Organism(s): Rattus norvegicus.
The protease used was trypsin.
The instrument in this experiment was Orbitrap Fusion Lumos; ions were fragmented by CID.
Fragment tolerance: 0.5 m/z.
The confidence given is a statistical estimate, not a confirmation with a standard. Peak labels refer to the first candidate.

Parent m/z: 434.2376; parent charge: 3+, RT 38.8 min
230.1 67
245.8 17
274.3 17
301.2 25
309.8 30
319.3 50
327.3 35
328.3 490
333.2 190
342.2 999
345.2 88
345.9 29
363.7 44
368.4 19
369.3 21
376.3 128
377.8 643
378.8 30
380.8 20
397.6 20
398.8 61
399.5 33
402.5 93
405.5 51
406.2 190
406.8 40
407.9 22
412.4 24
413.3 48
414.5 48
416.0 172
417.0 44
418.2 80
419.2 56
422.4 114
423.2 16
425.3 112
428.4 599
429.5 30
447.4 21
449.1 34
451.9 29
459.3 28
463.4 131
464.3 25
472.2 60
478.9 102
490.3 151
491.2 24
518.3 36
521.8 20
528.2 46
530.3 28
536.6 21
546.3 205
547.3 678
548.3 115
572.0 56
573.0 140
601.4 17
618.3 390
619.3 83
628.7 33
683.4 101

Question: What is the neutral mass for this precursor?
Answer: That works out to 1299.691 Da: (m/z − 1.00728) × 3.

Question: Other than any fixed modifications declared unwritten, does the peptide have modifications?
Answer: Yes, the peptide is modified: oxidation on M3 and a TMT 6/10/11-plex tag on K10.

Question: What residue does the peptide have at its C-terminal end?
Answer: Lysine [K].

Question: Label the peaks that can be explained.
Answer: 547.3 (y4) | 377.8 (b6++) | 428.4 (parent-H2O+++) | 546.3 (b4) | 406.2 (b7++) | 490.3 (y3) | 573.0 (y9++) | 463.4 (b9++) | 376.3 (y1) | 548.3 (y4 isotope) | 491.2 (y3 isotope)

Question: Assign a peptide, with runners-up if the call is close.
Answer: REM(+15.99)LAHGGGK(+229.16) [0.90]

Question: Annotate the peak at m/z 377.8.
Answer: m/z 377.8 corresponds to b6++, i.e. the first 6 residues (REMLAH), charge 2+.